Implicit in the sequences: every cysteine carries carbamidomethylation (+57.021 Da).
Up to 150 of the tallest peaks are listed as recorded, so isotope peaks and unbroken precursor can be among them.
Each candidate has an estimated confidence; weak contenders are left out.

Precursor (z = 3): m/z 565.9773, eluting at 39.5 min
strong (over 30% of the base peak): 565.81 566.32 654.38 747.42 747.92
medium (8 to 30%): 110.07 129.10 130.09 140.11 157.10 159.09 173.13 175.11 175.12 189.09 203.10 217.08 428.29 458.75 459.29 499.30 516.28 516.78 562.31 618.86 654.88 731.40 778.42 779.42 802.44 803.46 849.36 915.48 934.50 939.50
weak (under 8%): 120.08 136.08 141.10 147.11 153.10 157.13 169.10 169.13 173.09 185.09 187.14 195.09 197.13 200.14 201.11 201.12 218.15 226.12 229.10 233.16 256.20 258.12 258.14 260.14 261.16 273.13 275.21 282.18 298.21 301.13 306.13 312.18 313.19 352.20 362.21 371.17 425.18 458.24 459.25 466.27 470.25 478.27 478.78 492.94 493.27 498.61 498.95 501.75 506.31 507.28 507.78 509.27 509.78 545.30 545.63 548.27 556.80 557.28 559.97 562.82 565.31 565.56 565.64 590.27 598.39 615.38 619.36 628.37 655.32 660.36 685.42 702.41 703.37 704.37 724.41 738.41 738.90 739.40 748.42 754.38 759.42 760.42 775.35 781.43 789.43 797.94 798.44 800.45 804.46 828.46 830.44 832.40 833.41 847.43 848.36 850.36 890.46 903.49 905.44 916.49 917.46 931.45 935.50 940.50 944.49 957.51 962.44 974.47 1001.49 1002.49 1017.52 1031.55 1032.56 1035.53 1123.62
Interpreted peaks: 110.07 -> immonium H, 129.10 -> y1-H2O, 130.09 -> y1-NH3, 147.11 -> y1, 159.09 -> immonium W, 175.11 -> a2, 185.09 -> b2-H2O, 203.10 -> b2, 275.21 -> y2, 313.19 -> internal PSK, 371.17 -> b3-H2O, 459.29 -> y4, 470.25 -> y9 2+, 498.61 -> y13 3+, 498.95 -> y13 3+ isotope, 506.31 -> internal AIK[Propionyl]H, 509.78 -> b9-H2O 2+, 559.97 -> precursor-H2O 3+, 562.31 -> y10 2+, 562.82 -> y10 2+ isotope, 618.86 -> y11 2+, 619.36 -> y11 2+ isotope, 654.38 -> y12 2+, 654.88 -> y12 2+ isotope, 660.36 -> y6, 731.40 -> y7, 738.41 -> y13-H2O 2+, 738.90 -> y13-NH3 2+, 739.40 -> y13-NH3 2+ isotope, 747.42 -> y13 2+, 747.92 -> y13 2+ isotope, 748.42 -> y13 2+ 2nd isotope, 789.43 -> y14-NH3 2+, 797.94 -> y14 2+, 798.44 -> y14 2+ isotope, 802.44 -> y8, 939.50 -> y9, 940.50 -> y9 isotope, 1123.62 -> y10
Call: TTWAIK[Propionyl]HAASNPSKK, 90%
Elemental formula: C76H122N22O22
Calculated mass: 1694.9104 Da
Precursor mass error: -0.2 ppm
Matched intensity: 35%
Cleavages seen: 12 of 14
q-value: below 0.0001

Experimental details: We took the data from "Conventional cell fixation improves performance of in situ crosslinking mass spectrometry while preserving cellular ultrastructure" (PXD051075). The study's record names Escherichia coli and Homo sapiens. The digestion used trypsin. Fragmentation was carried out by HCD, with Orbitrap Eclipse as the instrument.